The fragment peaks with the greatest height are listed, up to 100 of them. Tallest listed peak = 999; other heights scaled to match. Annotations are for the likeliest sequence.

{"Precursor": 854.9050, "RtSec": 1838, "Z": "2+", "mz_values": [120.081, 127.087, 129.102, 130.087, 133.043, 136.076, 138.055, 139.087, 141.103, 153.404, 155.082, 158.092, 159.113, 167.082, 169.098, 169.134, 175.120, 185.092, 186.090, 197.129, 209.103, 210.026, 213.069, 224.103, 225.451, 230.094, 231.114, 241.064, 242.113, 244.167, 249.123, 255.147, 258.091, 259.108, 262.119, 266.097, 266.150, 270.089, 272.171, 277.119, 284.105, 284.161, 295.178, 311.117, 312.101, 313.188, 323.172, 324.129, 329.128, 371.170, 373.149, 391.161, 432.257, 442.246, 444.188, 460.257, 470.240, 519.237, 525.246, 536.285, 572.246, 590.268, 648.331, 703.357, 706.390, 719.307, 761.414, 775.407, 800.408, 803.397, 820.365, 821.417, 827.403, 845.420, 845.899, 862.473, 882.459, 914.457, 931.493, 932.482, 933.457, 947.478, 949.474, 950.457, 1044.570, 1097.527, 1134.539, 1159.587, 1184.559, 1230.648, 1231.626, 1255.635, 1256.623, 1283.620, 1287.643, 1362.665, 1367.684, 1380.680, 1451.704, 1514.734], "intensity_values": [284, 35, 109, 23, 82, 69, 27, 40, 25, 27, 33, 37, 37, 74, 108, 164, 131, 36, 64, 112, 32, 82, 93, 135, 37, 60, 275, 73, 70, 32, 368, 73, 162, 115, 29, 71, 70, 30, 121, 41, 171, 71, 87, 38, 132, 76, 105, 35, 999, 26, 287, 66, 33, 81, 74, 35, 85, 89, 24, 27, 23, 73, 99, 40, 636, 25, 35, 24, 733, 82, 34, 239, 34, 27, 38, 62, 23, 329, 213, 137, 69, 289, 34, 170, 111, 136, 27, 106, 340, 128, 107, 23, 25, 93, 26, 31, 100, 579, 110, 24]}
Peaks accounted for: 120.081 [immonium F] | 133.043 [a1] | 136.076 [immonium Y] | 158.092 [y1-NH3] | 175.120 [y1] | 230.094 [a2] | 255.147 [y2-NH3] | 258.091 [b2] | 266.150 [PAP internal] | 272.171 [y2] | 284.161 [PVS internal] | 311.117 [b3-H2O] | 329.128 [b3] | 525.246 [b5] | 536.285 [y4] | 706.390 [y6] | 803.397 [y7-H2O] | 821.417 [y7] | 845.899 [precursor-H2O²⁺] | 950.457 [y8] | 1097.527 [y9] | 1184.559 [y10] | 1283.620 [y11] | 1362.665 [y12-H2O] | 1380.680 [y12] | 1451.704 [y13]
Best candidate: C(cam)PAPVSFEN(deam)GIYTPR - 0.99
Modified residues: carbamidomethylation on C1 and deamidation on N9 | Molecular formula: C76H113N19O24S | Theoretical neutral mass: 1707.7927 Da | Bonds covered: 11 of 14 | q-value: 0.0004 | Species: Homo sapiens | Measured neutral mass: 1707.795 Da

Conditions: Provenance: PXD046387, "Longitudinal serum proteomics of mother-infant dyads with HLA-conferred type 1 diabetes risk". Organism: Homo sapiens. Conditions of this sample: material: serum; clinical group: HLA-conferred type 1 diabetes risk. The peptides result from digestion with trypsin. Acquisition: HCD on Q Exactive HF.